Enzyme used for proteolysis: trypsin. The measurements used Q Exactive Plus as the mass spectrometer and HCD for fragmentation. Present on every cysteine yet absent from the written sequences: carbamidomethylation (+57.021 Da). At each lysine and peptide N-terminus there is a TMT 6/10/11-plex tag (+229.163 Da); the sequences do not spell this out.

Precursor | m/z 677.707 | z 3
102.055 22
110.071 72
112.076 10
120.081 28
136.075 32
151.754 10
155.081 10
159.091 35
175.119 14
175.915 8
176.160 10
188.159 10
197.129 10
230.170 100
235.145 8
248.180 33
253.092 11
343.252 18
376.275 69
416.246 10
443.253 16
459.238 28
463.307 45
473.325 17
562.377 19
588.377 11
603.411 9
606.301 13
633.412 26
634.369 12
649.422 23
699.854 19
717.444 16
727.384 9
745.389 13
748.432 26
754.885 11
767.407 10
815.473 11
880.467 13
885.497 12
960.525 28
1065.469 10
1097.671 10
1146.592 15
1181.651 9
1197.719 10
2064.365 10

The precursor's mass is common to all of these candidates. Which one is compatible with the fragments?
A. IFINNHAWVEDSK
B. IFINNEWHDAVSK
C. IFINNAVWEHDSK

Answer: B, IFINNEWHDAVSK.

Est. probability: 0.99
Fragment matches: 102.055 (immonium E), 110.071 (immonium H), 120.081 (immonium F), 159.091 (immonium W), 230.170 (whole tag), 253.092 (HD internal), 343.252 (b(1)), 376.275 (y(1)), 443.253 (y(6)^2), 463.307 (y(2)), 562.377 (y(3)), 603.411 (b(3)), 633.412 (y(4)), 699.854 (b(9)^2), 717.444 (b(4)), 748.432 (y(5)), 885.497 (y(6)), 960.525 (b(6)), 1146.592 (b(7))